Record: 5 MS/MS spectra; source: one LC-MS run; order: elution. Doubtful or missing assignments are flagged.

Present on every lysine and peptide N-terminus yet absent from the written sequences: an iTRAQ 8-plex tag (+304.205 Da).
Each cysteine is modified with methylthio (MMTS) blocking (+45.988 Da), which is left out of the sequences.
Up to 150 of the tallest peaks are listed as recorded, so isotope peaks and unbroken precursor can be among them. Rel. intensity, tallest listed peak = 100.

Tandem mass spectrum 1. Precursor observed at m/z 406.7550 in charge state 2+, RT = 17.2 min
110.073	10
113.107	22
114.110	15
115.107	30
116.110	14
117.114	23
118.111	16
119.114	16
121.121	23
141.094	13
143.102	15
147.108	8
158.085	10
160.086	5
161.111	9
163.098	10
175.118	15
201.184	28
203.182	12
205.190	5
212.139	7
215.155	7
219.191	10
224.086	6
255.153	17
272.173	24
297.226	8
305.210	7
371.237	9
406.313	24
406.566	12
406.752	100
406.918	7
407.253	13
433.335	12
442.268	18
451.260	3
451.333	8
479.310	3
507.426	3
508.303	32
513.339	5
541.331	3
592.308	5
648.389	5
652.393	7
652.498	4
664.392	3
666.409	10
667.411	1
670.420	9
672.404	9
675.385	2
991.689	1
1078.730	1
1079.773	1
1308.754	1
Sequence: unidentified

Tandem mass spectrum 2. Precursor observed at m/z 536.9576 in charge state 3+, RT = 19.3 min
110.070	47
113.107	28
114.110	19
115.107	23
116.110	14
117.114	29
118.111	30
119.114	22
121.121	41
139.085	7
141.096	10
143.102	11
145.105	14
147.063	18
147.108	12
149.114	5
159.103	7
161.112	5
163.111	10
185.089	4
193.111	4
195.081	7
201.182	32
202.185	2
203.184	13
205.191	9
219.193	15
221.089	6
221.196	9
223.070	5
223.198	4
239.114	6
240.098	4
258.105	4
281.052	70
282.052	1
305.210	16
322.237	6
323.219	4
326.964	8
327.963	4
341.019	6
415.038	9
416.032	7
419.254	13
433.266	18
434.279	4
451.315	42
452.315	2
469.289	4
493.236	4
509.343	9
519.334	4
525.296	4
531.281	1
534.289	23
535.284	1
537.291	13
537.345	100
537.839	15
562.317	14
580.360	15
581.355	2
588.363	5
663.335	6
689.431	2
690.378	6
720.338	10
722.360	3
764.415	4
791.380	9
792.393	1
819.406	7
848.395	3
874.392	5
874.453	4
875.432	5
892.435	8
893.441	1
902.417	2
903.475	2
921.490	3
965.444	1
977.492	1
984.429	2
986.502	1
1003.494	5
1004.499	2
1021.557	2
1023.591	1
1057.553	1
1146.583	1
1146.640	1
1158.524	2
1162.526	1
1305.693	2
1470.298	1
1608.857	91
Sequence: NDEGATHEK
Estimated confidence: 0.90
Assigned peaks: [(110.070, "Imm-H"), (451.315, "y(1)"), (121.121, "reporter"), (118.111, "reporter"), (117.114, "reporter"), (113.107, "reporter"), (115.107, "reporter"), (534.289, "b(2)"), (119.114, "reporter"), (114.110, "reporter"), (305.210, "whole tag"), (580.360, "y(2)"), (116.110, "reporter"), (419.254, "b(1)"), (720.338, "b(4)"), (791.380, "b(5)"), (892.435, "b(6)"), (663.335, "b(3)"), (452.315, "y(1) isotope"), (1158.524, "b(8)"), (1057.553, "y(7)-H2O"), (531.281, "precursor-NH3^3+"), (893.441, "b(6) isotope")]

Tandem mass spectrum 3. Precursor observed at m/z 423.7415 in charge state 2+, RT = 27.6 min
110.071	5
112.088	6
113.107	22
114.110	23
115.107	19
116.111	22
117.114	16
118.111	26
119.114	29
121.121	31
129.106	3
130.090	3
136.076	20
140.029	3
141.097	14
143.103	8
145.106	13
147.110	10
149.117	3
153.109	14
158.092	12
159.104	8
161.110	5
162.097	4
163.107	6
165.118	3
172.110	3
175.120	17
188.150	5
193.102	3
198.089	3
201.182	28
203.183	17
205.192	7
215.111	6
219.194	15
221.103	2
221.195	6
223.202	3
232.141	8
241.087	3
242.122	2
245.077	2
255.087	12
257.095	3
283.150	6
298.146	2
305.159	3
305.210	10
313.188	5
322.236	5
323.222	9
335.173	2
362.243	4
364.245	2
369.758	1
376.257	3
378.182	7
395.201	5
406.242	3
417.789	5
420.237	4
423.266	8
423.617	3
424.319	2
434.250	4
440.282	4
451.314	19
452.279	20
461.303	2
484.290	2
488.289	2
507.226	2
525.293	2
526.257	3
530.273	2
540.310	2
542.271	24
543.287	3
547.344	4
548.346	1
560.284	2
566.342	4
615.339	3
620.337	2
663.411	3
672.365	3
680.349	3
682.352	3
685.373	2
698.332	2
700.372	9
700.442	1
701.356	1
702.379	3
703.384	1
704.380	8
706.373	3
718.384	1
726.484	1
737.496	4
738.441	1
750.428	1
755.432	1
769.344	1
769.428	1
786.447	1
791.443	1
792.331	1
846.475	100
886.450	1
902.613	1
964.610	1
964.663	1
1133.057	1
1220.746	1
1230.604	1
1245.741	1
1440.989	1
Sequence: no confident match

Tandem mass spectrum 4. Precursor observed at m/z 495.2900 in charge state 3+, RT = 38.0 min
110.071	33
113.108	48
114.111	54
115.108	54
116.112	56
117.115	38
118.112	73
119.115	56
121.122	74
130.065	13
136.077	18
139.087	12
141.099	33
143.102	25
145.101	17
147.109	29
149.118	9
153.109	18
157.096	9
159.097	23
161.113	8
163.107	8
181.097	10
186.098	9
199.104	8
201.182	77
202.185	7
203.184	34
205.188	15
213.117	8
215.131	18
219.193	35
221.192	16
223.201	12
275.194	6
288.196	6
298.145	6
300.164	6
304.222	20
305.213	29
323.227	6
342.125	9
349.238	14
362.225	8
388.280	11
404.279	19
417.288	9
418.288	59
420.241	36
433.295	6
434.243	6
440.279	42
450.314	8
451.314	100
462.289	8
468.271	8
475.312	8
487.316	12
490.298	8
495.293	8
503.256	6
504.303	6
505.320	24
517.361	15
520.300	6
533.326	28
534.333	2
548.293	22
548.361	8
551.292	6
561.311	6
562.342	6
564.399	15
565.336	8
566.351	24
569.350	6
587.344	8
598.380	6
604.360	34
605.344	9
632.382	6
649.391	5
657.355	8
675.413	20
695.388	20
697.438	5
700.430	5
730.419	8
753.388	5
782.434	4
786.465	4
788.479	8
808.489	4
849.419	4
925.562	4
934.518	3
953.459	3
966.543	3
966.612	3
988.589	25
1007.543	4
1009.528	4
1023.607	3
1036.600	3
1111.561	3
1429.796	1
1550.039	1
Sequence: unidentified

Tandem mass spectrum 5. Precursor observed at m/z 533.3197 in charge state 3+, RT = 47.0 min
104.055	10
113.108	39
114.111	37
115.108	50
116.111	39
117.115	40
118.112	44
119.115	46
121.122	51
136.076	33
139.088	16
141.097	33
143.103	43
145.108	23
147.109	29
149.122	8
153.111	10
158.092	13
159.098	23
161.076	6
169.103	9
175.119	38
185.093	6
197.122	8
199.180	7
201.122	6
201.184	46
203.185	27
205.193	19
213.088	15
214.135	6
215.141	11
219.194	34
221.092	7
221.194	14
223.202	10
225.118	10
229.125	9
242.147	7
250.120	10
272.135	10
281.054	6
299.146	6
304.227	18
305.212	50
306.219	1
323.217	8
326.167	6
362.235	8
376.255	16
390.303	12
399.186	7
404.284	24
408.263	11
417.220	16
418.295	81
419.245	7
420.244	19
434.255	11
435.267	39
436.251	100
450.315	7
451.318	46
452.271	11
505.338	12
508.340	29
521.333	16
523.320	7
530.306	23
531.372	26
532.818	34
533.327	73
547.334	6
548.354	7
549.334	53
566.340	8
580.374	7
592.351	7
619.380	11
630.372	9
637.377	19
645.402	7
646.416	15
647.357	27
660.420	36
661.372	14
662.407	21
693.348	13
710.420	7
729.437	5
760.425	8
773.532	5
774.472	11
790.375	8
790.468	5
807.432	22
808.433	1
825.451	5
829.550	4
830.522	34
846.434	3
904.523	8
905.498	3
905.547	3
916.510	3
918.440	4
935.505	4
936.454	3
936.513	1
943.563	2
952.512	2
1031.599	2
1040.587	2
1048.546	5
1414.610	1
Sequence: LIELGMEGK
Estimated confidence: 0.95
Assigned peaks: [(418.295, "b(1)"), (121.122, "reporter"), (115.108, "reporter"), (305.212, "whole tag"), (451.318, "y(1)"), (119.115, "reporter"), (118.112, "reporter"), (117.115, "reporter"), (116.111, "reporter"), (113.108, "reporter"), (114.111, "reporter"), (660.420, "b(3)"), (830.522, "b(5)"), (508.340, "y(2)"), (531.372, "b(2)"), (807.432, "y(5)-H2O"), (637.377, "y(3)"), (390.303, "a(1)"), (619.380, "y(3)-H2O"), (104.055, "Imm-M"), (825.451, "y(5)"), (943.563, "b(6)-H2O"), (808.433, "y(5)-H2O isotope")]

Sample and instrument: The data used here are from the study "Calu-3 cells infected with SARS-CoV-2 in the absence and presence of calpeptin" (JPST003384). Organism(s): Homo sapiens. Recorded for this sample: strain: Calu-3; material: cells. Proteins were proteolysed with trypsin. The spectra were recorded on TripleTOF 5600.